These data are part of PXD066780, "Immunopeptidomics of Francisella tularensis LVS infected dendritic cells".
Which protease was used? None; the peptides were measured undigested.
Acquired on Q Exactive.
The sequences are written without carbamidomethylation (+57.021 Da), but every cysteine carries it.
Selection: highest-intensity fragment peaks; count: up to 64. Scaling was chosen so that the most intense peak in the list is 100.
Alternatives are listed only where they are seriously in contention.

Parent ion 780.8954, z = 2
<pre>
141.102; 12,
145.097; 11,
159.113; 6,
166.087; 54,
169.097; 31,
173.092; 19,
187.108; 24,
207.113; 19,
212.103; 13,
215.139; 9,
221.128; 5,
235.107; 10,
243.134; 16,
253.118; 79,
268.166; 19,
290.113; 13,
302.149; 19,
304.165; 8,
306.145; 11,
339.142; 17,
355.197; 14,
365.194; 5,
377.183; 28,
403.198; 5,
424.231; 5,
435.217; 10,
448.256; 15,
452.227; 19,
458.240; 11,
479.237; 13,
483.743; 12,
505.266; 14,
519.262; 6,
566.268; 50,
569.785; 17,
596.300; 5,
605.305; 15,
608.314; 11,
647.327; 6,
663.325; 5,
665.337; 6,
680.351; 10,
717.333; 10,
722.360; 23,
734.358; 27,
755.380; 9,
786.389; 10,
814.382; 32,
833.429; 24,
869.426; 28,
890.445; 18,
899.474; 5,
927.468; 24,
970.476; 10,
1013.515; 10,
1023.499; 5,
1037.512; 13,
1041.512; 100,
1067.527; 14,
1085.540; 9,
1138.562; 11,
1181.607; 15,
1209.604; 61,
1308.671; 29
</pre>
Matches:
1. ATFGVSGGHINPAVSF [0.99]
Elemental formula: C71H105N19O21 | Theoretical neutral mass: 1559.7732 Da | Explained intensity: 65% | Bonds covered: 10 of 15 | Protein match: Aquaporin-9 (Aqp9, Q9JJJ3) | Order taken from the database: A1-T2, F3-G4, S6-H9
Peak identities: 141.102 = PA-CO internal, 145.097 = a2+, 159.113 = VS-CO internal, 166.087 = y1+, 169.097 = PA internal, 173.092 = b2+, 187.108 = VS internal, 212.103 = NP internal, 235.107 = y2-H2O+, 253.118 = y2+, 268.166 = PAV internal, 302.149 = b3-H2O+, 304.165 = FGV internal, 306.145 = TFG internal, 339.142 = SGGH internal, 355.197 = PAVS internal, 365.194 = HIN internal, 377.183 = b4+, 458.240 = b5-H2O+, 569.785 = b12++, 596.300 = b13-H2O++, 605.305 = b13++, 786.389 = a9+, 814.382 = b9+, 899.474 = a10+, 927.468 = b10+, 1013.515 = a11+, 1023.499 = b11-H2O+, 1041.512 = b11+, 1067.527 = y11-H2O+, 1085.540 = y11+, 1138.562 = b12+, 1181.607 = a13+, 1209.604 = b13+, 1308.671 = b14+